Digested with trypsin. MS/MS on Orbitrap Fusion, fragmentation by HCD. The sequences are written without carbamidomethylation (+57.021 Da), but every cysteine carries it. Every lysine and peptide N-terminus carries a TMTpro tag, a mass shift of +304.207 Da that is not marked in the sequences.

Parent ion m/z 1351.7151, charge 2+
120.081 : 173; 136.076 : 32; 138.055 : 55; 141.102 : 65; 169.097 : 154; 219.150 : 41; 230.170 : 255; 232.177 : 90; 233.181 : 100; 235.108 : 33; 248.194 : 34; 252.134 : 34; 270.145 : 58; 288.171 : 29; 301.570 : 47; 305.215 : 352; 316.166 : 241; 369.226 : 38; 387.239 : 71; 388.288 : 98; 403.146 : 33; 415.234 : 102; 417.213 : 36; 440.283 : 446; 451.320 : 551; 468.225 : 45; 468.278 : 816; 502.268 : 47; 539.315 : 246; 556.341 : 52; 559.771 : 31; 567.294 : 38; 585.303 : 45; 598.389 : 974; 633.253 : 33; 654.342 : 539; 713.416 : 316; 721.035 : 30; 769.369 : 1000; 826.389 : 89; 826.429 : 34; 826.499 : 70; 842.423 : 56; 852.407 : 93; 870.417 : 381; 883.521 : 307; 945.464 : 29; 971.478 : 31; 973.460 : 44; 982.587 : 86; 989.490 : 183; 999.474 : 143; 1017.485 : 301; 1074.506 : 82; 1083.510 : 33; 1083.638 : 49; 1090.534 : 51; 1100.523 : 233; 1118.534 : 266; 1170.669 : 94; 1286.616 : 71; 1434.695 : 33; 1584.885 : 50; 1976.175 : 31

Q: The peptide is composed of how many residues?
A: A total of 19 residues.

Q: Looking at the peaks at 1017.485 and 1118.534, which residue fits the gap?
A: A difference of 101.049 is observed; it matches threonine (T), residue mass 101.048.

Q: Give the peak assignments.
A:
| m/z | ion |
|---|---|
| 120.081 | Imm-F |
| 136.076 | Imm-Y |
| 141.102 | int(PA-28) |
| 169.097 | int(PA) |
| 252.134 | int(TPA-18) |
| 270.145 | int(TPA) |
| 305.215 | cleaved tag |
| 316.166 | int(PAF) |
| 403.146 | int(ADDT) |
| 415.234 | int(PAFV) |
| 417.213 | int(FTPA) |
| 440.283 | a1 |
| 451.320 | y1 |
| 468.278 | b1 |
| 502.268 | int(PAFVS) |
| 539.315 | b2 |
| 598.389 | y2 |
| 654.342 | b3 |
| 713.416 | y3 |
| 769.369 | b4 |
| 826.499 | y4 |
| 842.423 | a5 |
| 852.407 | b5-18 |
| 870.417 | b5 |
| 883.521 | y5 |
| 982.587 | y6 |
| 989.490 | a6 |
| 999.474 | b6-18 |
| 1017.485 | b6 |
| 1083.638 | y7 |
| 1090.534 | a7 |
| 1100.523 | b7-18 |
| 1118.534 | b7 |
| 1170.669 | y8 |
| 1286.616 | b9 |
| 1584.885 | y12 |

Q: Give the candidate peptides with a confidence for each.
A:
* YADDTFTPAFVSTVGIDFK | confident, 99%

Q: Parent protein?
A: Ras-related protein Rab-3B (Rab3b, Q63941), residues 42 to 60.

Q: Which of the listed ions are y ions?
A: y1, y2, y3, y4, y5, y6, y7, y8 and y12.

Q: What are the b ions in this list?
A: b1, b2, b3, b4, b5, b6, b7 and b9.

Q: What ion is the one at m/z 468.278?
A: You are looking at b1 at m/z 468.278, which corresponds to the first residue (Y), charge 1+.